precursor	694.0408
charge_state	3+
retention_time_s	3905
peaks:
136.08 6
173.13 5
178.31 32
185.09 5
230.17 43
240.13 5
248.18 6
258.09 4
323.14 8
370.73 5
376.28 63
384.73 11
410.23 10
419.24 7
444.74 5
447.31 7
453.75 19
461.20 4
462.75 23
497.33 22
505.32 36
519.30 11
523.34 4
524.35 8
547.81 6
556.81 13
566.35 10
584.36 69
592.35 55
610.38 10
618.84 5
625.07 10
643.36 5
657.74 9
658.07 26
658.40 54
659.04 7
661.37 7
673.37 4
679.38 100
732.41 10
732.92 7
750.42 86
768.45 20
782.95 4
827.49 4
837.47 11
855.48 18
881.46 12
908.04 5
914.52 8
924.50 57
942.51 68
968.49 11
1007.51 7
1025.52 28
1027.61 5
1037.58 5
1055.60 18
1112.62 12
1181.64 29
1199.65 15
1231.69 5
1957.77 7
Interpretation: (+229.16)-PGLSPSSSIGSMASSEK(+229.16) 99%
Calculated monoisotopic mass: 2079.0924 Da; Share of listed intensity explained: 70%
Fragment ions: 376.28 y1, 505.32 y2, 592.35 y3, 679.38 y4, 750.42 y5, 881.46 y6, 968.49 y7, 1025.52 y8, 497.33 b3, 584.36 b4, 768.45 b6, 855.48 b7, 942.51 b8, 1055.60 b9, 1112.62 b10, 1199.65 b11, 661.37 y4-H2O, 732.41 y5-H2O, 1007.51 y8-H2O, 566.35 b4-H2O, 837.47 b7-H2O, 924.50 b8-H2O, 1037.58 b9-H2O, 1181.64 b11-H2O, 827.49 a7, 914.52 a8, 185.09 int SP, 230.17 whole tag

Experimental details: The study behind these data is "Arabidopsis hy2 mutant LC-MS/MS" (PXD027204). This sample is of Arabidopsis thaliana origin. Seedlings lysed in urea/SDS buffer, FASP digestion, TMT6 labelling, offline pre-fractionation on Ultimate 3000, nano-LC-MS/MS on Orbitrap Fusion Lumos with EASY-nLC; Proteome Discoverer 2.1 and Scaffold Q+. The sample: strain: Col-4; material: seedlings; genotype: wild type; medium: half-strength Murashige and Skoog, 1% sucrose, agar; fraction: 5. Proteolysis: trypsin. Acquisition: HCD on Orbitrap Fusion Lumos.